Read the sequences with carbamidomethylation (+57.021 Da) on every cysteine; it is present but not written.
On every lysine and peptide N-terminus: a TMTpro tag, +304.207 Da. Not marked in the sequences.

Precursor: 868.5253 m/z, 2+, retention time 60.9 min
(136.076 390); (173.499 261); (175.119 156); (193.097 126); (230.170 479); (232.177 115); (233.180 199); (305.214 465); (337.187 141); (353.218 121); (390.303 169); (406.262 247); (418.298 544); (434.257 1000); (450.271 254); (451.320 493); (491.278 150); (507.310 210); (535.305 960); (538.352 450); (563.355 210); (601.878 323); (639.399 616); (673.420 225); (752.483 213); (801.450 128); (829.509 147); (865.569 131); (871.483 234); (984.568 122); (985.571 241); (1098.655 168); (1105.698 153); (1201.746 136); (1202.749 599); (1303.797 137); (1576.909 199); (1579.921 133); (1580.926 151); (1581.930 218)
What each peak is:
- 434.257: b(1)+
- 535.305: b(2)+
- 639.399: y(3)+
- 451.320: y(1)+
- 305.214: cleaved tag
- 538.352: y(2)+
- 450.271: int(PPAAL)
- 406.262: a(1)+
- 871.483: b(6)+
- 752.483: y(4)+
- 563.355: int(PPAALI)
- 507.310: a(2)+
- 337.187: int(PPAA)
- 1201.746: y(9)+
- 865.569: y(5)+
- 984.568: b(7)+
- 353.218: int(PAAL)
Matches:
1) ETPPAALITSK, probability 0.99
Modifications: only the fixed ones
Error: -0.9 ppm
Matched intensity: 53%
Backbone bonds with an ion: 7 of 10
Neutral mass: 1735.036 Da
Order not shown by the fragments: P3-A6

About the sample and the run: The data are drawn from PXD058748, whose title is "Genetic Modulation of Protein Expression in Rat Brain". Source organism: Rattus norvegicus. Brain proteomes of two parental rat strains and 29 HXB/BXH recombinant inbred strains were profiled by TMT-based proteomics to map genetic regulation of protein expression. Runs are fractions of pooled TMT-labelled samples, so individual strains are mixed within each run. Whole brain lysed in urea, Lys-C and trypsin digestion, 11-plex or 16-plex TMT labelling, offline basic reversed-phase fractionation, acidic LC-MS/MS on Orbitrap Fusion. Sample conditions: material: whole brain. Digest: trypsin. Tandem mass spectra were obtained on Orbitrap Fusion by means of HCD fragmentation.